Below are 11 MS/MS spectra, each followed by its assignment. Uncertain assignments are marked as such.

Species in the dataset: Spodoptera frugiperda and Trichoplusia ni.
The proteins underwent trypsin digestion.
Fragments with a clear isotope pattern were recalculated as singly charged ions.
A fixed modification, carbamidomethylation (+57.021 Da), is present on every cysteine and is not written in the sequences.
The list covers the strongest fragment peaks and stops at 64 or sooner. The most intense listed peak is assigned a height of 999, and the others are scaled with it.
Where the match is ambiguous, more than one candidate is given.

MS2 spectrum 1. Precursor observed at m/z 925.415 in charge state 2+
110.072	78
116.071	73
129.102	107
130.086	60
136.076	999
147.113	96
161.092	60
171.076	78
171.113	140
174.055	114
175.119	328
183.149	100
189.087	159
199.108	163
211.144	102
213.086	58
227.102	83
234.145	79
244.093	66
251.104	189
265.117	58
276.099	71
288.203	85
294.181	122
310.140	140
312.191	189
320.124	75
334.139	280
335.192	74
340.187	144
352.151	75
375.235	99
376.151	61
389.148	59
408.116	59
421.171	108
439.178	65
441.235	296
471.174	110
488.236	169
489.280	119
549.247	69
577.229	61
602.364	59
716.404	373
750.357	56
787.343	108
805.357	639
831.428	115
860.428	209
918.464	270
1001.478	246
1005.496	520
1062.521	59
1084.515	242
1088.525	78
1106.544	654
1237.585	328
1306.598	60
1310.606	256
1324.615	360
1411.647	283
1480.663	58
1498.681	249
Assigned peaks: 175.119 (y1 +R), 288.203 (y2 +I), 375.235 (y3 +S), 489.280 (y4 +N), 602.364 (y5 +L), 716.404 (y6 +N), 831.428 (y7 +D), 918.464 (y8 +S), 1005.496 (y9 +S), 1106.544 (y10 +T), 1237.585 (y11 +M), 1324.615 (y12 +S), 1411.647 (y13 +S), 1498.681 (y14 +S), 189.087 (b2 +ST), 352.151 (b3 +Y), 439.178 (b4 +S), 1088.525 (y10-H2O), 1306.598 (y12-H2O), 1480.663 (y14-H2O), 171.076 (b2-H2O), 334.139 (b3-H2O), 421.171 (b4-H2O), 161.092 (a2), 251.104 (int. YS), 265.117 (int. TY), 136.076 (imm(Y))
Likeliest peptide: STYSSSMTSSDNLNSIR 99%
Explained intensity: 56%
Bond coverage: 15 of 16
Measured neutral mass: 1848.815 Da

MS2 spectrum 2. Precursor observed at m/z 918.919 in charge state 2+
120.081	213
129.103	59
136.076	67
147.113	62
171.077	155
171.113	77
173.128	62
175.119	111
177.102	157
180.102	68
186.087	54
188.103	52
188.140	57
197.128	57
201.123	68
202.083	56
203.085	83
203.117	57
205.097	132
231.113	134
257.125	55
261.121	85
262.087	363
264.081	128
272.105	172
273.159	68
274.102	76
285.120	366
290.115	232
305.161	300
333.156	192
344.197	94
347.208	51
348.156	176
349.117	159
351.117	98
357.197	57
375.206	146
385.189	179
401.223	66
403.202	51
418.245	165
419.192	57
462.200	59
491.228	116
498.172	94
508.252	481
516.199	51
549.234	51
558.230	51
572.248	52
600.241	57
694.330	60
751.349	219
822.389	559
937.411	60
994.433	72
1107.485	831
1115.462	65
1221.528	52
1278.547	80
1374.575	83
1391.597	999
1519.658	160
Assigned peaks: 175.119 (y1 +R), 508.252 (y4 +P[Oxidation]GY), 694.330 (y5 +W), 751.349 (y6 +G), 822.389 (y7 +A), 937.411 (y8 +D), 994.433 (y9 +G), 1107.485 (y10 +P[Oxidation]), 1221.528 (y11 +N), 1278.547 (y12 +G), 1391.597 (y13 +P[Oxidation]), 1519.658 (y15 +GA), 205.097 (b2 +GF), 375.206 (b4 +IG), 491.228 (y4-NH3), 1374.575 (y13-NH3), 357.197 (b4-H2O), 177.102 (a2), 347.208 (a4), 171.077 (int. P[Oxidation]G), 171.113 (int. IG), 285.120 (int. P[Oxidation]GN), 600.241 (int. P[Oxidation]GDAGW), 120.081 (imm(F)), 136.076 (imm(Y))
Likeliest peptide: GFIGAP[Oxidation]GNP[Oxidation]GDAGWP[Oxidation]GYR 75% / another sequence or form 25%
Measured neutral mass: 1835.823 Da

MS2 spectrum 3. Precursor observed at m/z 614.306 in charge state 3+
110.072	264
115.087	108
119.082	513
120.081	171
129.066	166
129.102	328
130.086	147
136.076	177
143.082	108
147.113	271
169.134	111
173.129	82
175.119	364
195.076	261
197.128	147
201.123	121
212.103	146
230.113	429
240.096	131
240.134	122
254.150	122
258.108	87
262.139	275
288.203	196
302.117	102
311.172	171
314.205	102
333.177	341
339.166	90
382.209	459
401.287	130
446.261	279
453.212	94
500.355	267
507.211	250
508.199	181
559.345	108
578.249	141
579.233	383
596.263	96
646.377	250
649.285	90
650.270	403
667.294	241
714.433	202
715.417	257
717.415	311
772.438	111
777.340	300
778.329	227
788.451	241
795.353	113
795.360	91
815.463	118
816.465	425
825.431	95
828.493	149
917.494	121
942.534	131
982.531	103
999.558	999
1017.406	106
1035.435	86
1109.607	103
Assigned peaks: 147.113 (y1 +K), 262.139 (y2 +D), 333.177 (y3 +A), 446.261 (y4 +L), 559.345 (y5 +L), 646.377 (y6 +S), 717.415 (y7 +A), 788.451 (y8 +A), 917.494 (y9 +E), 596.263 (b5), 667.294 (b6 +A), 795.360 (b7 +Q), 129.102 (y1-H2O), 130.086 (y1-NH3), 507.211 (b4-H2O), 508.199 (b4-NH3), 578.249 (b5-H2O), 579.233 (b5-NH3), 649.285 (b6-H2O), 650.270 (b6-NH3), 777.340 (b7-H2O), 778.329 (b7-NH3), 1035.435 (b9-NH3), 212.103 (int. AAS-H2O), 230.113 (int. AAS), 110.072 (imm(H))
Likeliest peptide: QCVHAAQQEAASLLADK selected as M+1 99%
Explained intensity: 45%
Bond coverage: 12 of 16
Measured neutral mass: 1839.896 Da (M+1 peak)

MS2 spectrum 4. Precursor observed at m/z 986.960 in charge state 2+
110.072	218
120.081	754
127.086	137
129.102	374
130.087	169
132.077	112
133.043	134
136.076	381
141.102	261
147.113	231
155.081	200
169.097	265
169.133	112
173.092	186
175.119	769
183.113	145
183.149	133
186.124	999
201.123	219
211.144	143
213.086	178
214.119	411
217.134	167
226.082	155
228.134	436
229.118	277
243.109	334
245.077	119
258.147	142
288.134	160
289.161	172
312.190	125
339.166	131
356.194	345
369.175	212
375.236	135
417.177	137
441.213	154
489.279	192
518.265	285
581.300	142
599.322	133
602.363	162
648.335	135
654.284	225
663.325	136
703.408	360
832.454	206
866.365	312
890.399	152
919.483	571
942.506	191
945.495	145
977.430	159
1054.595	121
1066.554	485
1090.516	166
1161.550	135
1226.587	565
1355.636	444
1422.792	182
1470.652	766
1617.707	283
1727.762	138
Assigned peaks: 175.119 (y1 +R), 375.236 (y3 +SL), 489.279 (y4 +N), 602.363 (y5 +L), 703.408 (y6 +T), 832.454 (y7 +E), 919.483 (y8 +S), 1066.554 (y9 +F), 1226.587 (y10 +C), 1355.636 (y11 +E), 1470.652 (y12 +D), 1617.707 (y13 +F), 228.134 (b2 +IN), 356.194 (b3 +Q), 1727.762 (y14-H2O), 339.166 (b3-NH3), 183.113 (int. SL-H2O), 201.123 (int. SL), 243.109 (int. NQ), 245.077 (int. DE), 120.081 (imm(F)), 133.043 (imm(C(cam)))
Likeliest peptide: INQFDECFSETLNSLR 99%
Explained intensity: 47%
Bond coverage: 13 of 15
Measured neutral mass: 1971.905 Da

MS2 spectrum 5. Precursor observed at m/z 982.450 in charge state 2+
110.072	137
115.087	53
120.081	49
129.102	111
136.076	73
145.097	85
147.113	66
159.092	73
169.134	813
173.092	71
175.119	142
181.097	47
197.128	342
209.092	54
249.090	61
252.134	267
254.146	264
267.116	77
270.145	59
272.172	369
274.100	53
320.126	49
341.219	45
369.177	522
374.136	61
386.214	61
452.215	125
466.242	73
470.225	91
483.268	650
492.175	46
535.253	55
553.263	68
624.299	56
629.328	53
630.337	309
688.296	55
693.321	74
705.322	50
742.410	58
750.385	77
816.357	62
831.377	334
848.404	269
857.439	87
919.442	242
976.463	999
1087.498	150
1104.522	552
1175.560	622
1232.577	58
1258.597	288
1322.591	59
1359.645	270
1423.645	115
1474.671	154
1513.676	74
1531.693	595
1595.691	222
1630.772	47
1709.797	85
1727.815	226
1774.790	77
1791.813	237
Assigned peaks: 175.119 (y1 +R), 272.172 (y2 +P), 386.214 (y3 +N), 483.268 (y4 +P), 630.337 (y5 +F), 848.404 (y6 +W[Dioxidation]), 919.442 (y7 +A), 976.463 (y8 +G), 1104.522 (y9 +Q), 1175.560 (y10 +A), 1322.591 (y11 +M[Oxidation]), 1423.645 (y12 +T), 1595.691 (y14 +GD), 1791.813 (y16 +PV), 173.092 (b2 +AT), 270.145 (b3 +P), 466.242 (y4-NH3), 831.377 (y6-NH3), 1087.498 (y9-NH3), 1258.597 (y11-CH4SO), 1359.645 (y12-CH4SO), 1474.671 (y13-CH4SO), 1531.693 (y14-CH4SO), 1630.772 (y15-CH4SO), 1727.815 (y16-CH4SO), 1774.790 (y16-NH3), 252.134 (b3-H2O), 624.299 (b7-H2O), 145.097 (a2), 169.134 (int. PV-CO), 197.128 (int. PV), 249.090 (int. TM[Oxidation]), 320.126 (int. TM[Oxidation]A), 369.177 (int. PVGD), 470.225 (int. PVGDT), 120.081 (imm(F)), 159.092 (imm(W))
Likeliest peptide: ATPVGDTM[Oxidation]AQGAW[Dioxidation]FPNPR 90%
Explained intensity: 82%
Bond coverage: 15 of 17
Measured neutral mass: 1962.885 Da

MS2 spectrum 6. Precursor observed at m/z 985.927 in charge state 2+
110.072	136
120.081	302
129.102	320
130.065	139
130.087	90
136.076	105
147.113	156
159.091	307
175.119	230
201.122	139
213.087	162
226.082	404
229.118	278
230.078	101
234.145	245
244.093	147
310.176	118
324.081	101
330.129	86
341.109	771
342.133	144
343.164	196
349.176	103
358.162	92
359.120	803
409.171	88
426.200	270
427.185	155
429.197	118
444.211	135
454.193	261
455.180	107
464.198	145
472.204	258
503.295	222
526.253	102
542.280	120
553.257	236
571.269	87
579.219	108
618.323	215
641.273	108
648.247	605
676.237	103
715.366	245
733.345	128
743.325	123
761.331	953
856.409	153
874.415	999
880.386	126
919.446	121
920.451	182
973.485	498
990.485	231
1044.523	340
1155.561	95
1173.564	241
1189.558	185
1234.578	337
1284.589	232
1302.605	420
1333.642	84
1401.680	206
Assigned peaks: 147.113 (y1 +K), 234.145 (y2 +S), 349.176 (y3 +D), 464.198 (y4 +D), 579.219 (y5 +D), 244.093 (b2 +EN), 359.120 (b3 +D), 472.204 (b4 +L), 571.269 (b5 +V), 129.102 (y1-H2O), 130.087 (y1-NH3), 648.247 (y6-H3PO4), 761.331 (y7-H3PO4), 874.415 (y8-H3PO4), 973.485 (y9-H3PO4), 1044.523 (y10-H3PO4), 1173.564 (y11-H3PO4), 1302.605 (y12-H3PO4), 1401.680 (y13-H3PO4), 226.082 (b2-H2O), 341.109 (b3-H2O), 454.193 (b4-H2O), 455.180 (b4-NH3), 553.257 (b5-H2O), 444.211 (a4), 201.122 (int. DL-CO), 229.118 (int. DL), 230.078 (int. ND), 330.129 (int. EEA), 343.164 (int. NDL), 358.162 (int. VEE), 429.197 (int. VEEA)
Likeliest peptide: ENDLVEEAVIIS[Phospho]DDDSK 99%
Explained intensity: 64%
Bond coverage: 9 of 16
Measured neutral mass: 1969.839 Da

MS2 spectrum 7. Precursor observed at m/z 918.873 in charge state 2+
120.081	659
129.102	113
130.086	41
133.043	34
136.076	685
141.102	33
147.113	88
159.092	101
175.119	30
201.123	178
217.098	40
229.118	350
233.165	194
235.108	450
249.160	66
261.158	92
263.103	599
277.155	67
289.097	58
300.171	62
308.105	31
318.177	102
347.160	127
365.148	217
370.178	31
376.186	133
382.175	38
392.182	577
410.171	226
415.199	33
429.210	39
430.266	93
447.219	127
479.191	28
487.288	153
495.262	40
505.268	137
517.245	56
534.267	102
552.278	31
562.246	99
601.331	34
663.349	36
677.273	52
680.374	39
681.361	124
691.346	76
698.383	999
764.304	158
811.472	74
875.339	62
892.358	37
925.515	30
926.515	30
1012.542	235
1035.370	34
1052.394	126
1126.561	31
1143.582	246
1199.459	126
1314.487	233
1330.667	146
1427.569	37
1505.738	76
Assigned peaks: 147.113 (y1 +K), 261.158 (y2 +N), 318.177 (y3 +G), 447.219 (y4 +E), 562.246 (y5 +D), 677.273 (y6 +D), 764.304 (y7 +S), 892.358 (y8 +Q), 1052.394 (y9 +C), 1199.459 (y10 +F), 1314.487 (y11 +D), 1427.569 (y12 +I), 263.103 (b2 +N[Deamidated]F), 410.171 (b3 +F), 129.102 (y1-H2O), 130.086 (y1-NH3), 429.210 (y4-H2O), 875.339 (y8-NH3), 1035.370 (y9-NH3), 235.108 (a2), 382.175 (a3), 376.186 (int. FID), 120.081 (imm(F)), 133.043 (imm(C(cam)))
Likeliest peptide: N[Deamidated]FFIDFCQSDDEGNK 98%
Explained intensity: 39%
Bond coverage: 13 of 14
Measured neutral mass: 1835.731 Da

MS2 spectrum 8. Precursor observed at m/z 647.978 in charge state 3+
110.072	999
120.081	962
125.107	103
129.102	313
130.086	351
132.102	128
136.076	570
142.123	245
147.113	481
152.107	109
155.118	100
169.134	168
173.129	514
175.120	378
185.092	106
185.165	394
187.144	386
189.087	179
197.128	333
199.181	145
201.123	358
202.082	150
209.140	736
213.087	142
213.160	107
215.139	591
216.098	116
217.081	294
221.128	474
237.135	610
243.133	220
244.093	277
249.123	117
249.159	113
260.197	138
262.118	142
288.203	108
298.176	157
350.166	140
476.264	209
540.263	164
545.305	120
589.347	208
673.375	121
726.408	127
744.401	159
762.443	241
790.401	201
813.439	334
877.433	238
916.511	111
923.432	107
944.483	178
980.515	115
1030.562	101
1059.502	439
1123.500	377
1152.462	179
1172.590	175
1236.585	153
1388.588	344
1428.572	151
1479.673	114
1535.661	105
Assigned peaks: 175.120 (y1 +R), 540.263 (y4 +M[Oxidation]AF), 790.401 (y6 +HI), 877.433 (y7 +S), 1123.500 (y9 +DM), 1236.585 (y10 +I), 1479.673 (y12 +NE), 215.139 (b2 +LT), 476.264 (y4-CH4SO), 262.118 (y4-NH3++), 589.347 (y5-CH4SO), 726.408 (y6-CH4SO), 813.439 (y7-CH4SO), 944.483 (y8-CH4SO), 1059.502 (y9-CH4SO), 1172.590 (y10-CH4SO), 197.128 (b2-H2O), 298.176 (b3-H2O), 187.144 (a2), 110.072 (imm(H)), 120.081 (imm(F))
Likeliest peptide: LTTFNEIDMSHIM[Oxidation]AFR 99%
Explained intensity: 41%
Bond coverage: 8 of 15
Measured neutral mass: 1940.912 Da

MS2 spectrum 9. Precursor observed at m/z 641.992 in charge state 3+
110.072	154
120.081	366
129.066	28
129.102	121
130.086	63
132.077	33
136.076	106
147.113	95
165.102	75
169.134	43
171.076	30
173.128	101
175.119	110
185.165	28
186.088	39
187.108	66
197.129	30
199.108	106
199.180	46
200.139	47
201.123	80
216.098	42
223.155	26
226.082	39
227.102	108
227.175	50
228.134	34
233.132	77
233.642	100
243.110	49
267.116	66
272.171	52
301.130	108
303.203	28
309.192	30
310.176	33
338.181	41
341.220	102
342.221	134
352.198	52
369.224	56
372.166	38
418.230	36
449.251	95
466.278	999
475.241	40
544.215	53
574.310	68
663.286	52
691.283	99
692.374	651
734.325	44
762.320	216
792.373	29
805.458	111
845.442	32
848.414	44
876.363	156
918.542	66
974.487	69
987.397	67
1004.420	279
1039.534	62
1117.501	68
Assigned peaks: 175.119 (y1 +R), 272.171 (y2 +P), 369.224 (y3 +P), 466.278 (y4 +P), 233.642 (y4++), 692.374 (y6 +PE), 805.458 (y7 +L), 918.542 (y8 +L), 301.130 (b2 +YH), 372.166 (b3 +A), 544.215 (b5 +GD), 691.283 (b6 +F), 762.320 (b7 +A), 876.363 (b8 +N), 1004.420 (b9 +Q), 1117.501 (b10 +L), 352.198 (y3-NH3), 449.251 (y4-NH3), 338.181 (y6-NH3++), 987.397 (b9-NH3), 663.286 (a6), 734.325 (a7), 129.066 (int. AG), 186.088 (int. AN), 199.108 (int. PE-CO), 199.180 (int. LL-CO), 227.102 (int. PE), 227.175 (int. LL), 243.110 (int. NQ), 110.072 (imm(H)), 120.081 (imm(F)), 136.076 (imm(Y))
Likeliest peptide: YHAGDFANQLLPEPPPR selected as M+2 99%
Explained intensity: 72%
Bond coverage: 13 of 16
Measured neutral mass: 1922.954 Da (M+2 peak)

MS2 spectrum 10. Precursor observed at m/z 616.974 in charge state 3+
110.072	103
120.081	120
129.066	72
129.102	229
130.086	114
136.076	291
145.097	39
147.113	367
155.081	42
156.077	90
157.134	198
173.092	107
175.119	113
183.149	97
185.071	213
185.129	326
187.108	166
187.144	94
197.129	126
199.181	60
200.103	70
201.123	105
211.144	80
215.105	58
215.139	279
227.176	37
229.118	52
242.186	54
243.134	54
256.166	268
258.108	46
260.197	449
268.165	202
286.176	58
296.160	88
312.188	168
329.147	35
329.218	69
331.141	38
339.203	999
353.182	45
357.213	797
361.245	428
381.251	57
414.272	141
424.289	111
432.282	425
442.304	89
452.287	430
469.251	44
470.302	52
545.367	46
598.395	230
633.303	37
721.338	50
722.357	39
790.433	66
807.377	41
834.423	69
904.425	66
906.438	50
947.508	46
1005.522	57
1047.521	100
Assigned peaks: 147.113 (y1 +K), 469.251 (y4 +HNA), 721.338 (y6 +HD), 834.423 (y7 +I), 947.508 (y8 +I), 243.134 (b2 +EL), 129.102 (y1-H2O), 130.086 (y1-NH3), 201.123 (y2-NH3), 296.160 (b3-H2O), 353.182 (b4-H2O), 807.377 (b15-NH3++), 215.139 (a2), 286.176 (a3), 110.072 (imm(H))
Likeliest peptide: ELAGAEMAQIIHDHNAK selected as M+1 90%
Explained intensity: 17%
Bond coverage: 6 of 16
Measured neutral mass: 1847.900 Da (M+1 peak)

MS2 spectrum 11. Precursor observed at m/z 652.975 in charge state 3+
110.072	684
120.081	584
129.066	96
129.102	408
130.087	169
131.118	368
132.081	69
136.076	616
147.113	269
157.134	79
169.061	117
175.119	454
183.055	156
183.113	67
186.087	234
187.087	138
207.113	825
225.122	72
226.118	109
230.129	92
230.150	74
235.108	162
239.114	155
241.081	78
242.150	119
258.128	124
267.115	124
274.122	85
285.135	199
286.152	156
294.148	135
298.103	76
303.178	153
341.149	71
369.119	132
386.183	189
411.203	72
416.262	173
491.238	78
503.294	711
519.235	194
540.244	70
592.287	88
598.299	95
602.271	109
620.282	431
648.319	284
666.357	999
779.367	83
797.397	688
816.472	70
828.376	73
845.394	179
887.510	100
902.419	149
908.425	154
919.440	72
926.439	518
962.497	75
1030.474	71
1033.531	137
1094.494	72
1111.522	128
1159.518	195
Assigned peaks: 175.119 (y1 +R), 303.178 (y2 +Q), 416.262 (y3 +L), 503.294 (y4 +S), 666.357 (y5 +Y), 797.397 (y6 +M), 926.439 (y7 +E), 1111.522 (y9 +GQ), 235.108 (b2 +SF), 519.235 (b4 +FH), 620.282 (b5 +T), 845.394 (b7 +PQ), 902.419 (b8 +G), 1030.474 (b9 +Q), 1159.518 (b10 +E), 286.152 (y2-NH3), 908.425 (y7-H2O), 1094.494 (y9-NH3), 779.367 (y13-NH3++), 602.271 (b5-H2O), 828.376 (b7-NH3), 207.113 (a2), 491.238 (a4), 592.287 (a5), 186.087 (int. QG), 226.118 (int. PQ), 239.114 (int. HT), 242.150 (int. LQ), 285.135 (int. FH), 386.183 (int. FHT), 540.244 (int. PQGQE), 110.072 (imm(H)), 120.081 (imm(F)), 136.076 (imm(Y))
Likeliest peptide: SFFHTPQGQEMYSLQR selected as M+1 99%
Explained intensity: 72%
Bond coverage: 12 of 15
Measured neutral mass: 1955.903 Da (M+1 peak)